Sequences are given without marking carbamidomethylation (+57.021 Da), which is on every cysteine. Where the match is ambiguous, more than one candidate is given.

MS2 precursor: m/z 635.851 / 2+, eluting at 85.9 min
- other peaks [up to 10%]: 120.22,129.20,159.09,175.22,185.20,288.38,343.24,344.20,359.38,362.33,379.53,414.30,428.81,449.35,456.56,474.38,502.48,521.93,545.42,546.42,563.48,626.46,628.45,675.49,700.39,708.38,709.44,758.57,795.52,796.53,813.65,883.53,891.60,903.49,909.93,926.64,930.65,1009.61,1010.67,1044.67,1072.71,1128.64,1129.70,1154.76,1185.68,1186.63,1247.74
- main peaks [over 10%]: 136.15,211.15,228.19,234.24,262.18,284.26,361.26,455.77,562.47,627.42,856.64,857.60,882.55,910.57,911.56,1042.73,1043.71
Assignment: NFVPWPIEIR (almost certain)
Modified residues: none
Calculated mass: 1269.6870 Da
Explained intensity: 52%
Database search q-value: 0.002
Annotation: {"Imm-F": 120.22, "Imm-W": 159.09, "y1": 175.22, "a2": 234.24, "b2": 262.18, "y2": 288.38, "b3-H2O": 343.24, "b3-NH3": 344.20, "b3": 361.26, "b3 iso1": 362.33, "y7 2+": 455.77, "b5-H2O": 626.46, "y5": 627.42, "y5 iso1": 628.45, "y6-H2O": 795.52, "y6": 813.65, "y7": 910.57, "y7 iso1": 911.56, "y8": 1009.61, "y8 iso1": 1010.67}

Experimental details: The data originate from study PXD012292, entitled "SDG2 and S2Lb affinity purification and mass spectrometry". Sample species: Arabidopsis thaliana. Experimental condition: material: seedlings; time: 10 days old. Digestion: trypsin. Note that the instrument was Orbitrap Fusion. Fragment m/z values are accurate only to about 0.5.